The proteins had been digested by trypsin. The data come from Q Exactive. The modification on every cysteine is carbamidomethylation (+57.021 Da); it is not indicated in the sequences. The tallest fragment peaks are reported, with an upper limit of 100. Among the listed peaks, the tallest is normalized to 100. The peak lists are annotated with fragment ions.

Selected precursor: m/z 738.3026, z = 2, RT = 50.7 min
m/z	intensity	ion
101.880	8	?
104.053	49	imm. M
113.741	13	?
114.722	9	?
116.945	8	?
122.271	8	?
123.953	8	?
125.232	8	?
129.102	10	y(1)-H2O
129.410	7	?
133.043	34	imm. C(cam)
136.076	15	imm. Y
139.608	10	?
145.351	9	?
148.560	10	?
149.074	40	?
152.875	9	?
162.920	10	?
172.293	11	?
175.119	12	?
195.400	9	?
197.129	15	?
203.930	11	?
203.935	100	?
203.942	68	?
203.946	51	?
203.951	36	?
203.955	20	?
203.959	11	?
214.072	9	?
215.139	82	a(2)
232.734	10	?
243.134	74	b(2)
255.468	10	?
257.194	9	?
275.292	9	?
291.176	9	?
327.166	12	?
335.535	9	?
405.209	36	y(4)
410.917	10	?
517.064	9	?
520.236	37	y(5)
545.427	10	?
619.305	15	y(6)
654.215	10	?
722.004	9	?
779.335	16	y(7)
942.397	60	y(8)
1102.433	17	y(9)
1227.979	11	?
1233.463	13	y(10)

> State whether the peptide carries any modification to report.
Nope.

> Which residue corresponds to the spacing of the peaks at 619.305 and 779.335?
Spacing 160.030 -> cysteine (C) with carbamidomethylation, residue mass 160.031.

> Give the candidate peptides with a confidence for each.
ELMCYCVDSNGK
Confidence in the match: 99%

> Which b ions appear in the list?
b2.